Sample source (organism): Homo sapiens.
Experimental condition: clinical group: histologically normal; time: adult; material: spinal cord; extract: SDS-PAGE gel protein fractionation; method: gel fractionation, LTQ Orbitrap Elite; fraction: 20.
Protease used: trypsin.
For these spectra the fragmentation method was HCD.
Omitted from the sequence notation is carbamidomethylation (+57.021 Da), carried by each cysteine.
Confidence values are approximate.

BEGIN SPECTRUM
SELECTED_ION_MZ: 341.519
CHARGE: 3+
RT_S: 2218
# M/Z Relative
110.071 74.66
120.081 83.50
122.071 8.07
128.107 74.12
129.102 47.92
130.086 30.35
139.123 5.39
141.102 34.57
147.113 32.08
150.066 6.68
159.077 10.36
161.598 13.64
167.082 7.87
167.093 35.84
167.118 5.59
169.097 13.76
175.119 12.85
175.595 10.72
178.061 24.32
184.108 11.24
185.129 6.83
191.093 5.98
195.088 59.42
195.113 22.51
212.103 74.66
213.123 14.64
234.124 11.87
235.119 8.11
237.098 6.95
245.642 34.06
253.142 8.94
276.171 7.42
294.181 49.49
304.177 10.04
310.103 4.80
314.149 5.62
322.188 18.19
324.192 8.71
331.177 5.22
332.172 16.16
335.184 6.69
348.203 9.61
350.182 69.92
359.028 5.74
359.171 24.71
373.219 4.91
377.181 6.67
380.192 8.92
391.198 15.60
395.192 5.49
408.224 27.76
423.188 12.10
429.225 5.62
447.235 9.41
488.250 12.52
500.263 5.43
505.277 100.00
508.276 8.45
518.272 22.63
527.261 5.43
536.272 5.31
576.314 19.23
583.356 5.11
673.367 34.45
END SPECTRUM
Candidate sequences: {"(ac)-IGHPAPNFK": "99%"}
Share of listed intensity explained: 81% | Protein: Peroxiredoxin-1 (PRDX1, Q06830) | Taxon: Homo sapiens
Matched peaks: 147.113: y1 | 294.181: y2 | 408.224: y3 | 505.277: y4 | 253.142: y4++ | 576.314: y5 | 673.367: y6 | 213.123: b2 | 350.182: b3 | 175.595: b3++ | 447.235: b4 | 518.272: b5 | 129.102: y1-H2O | 130.086: y1-NH3 | 276.171: y2-H2O | 391.198: y3-NH3 | 488.250: y4-NH3 | 195.113: b2-H2O | 332.172: b3-H2O | 429.225: b4-H2O | 500.263: b5-H2O | 128.107: a1 | 185.129: a2 | 322.188: a3 | 141.102: internal PA-CO | 167.093: internal GH-CO | 169.097: internal PA | 184.108: internal PN-CO | 195.088: internal GH | 212.103: internal PN | 235.119: internal HP | 359.171: internal PNF | 380.192: internal PAPN | 527.261: internal PAPNF | 110.071: imm(H) | 120.081: imm(F)